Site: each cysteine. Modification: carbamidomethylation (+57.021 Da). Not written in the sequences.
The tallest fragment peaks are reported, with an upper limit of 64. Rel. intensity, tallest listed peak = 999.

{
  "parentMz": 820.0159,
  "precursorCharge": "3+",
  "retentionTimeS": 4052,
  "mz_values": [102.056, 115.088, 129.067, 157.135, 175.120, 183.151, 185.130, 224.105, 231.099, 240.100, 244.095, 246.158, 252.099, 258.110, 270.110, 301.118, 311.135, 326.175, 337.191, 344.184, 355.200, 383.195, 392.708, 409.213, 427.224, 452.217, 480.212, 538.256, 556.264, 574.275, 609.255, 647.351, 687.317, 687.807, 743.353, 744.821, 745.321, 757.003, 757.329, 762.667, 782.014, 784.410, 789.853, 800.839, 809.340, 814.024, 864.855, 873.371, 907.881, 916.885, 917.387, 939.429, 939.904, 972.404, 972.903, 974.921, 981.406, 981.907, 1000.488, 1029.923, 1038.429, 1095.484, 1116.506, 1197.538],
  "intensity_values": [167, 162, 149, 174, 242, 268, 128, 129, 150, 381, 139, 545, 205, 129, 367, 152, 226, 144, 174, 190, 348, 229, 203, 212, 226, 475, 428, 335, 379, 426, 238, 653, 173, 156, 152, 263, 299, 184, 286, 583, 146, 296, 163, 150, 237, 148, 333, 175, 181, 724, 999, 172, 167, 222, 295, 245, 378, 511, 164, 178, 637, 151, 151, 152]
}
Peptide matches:
- N(+0.98)GPLNESQEDEEDSEHGTSLNR	0.99
Molecular formula: C96H148N30O46 | Intensity explained: 55% | Bond coverage: 12 of 21 | Protein match: Serine/threonine-protein kinase TAO3 (TAOK3, Q9H2K8) | Organism: Homo sapiens | Neutral mass: 2457.026 Da | Order not shown by the fragments: N1-G2, D10-D13, S14-E15, G17-N21
Assigned peaks:
imm. E	102.056
y1	175.120
b3-H2O	252.099
b3	270.110
a4	355.200
b4	383.195
y7++	392.708
b5-NH3	480.212
b6-NH3	609.255
y6	647.351
y13++	744.821
y13++ isotope	745.321
y20+++	762.667
y7	784.410
y14++	809.340
y15-NH3++	864.855
y15++	873.371
y16-H2O++	907.881
y16++	916.885
y16++ isotope	917.387
y17-H2O++	972.404
y17-H2O++ isotope	972.903
y17++	981.406
y17++ isotope	981.907
y9	1000.488
y18-NH3++	1029.923
y18++	1038.429

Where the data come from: Species: Homo sapiens. The sample: method: Q Exactive, LC-MS/MS. The peptides come from proteins digested with trypsin. Precursors were fragmented using HCD.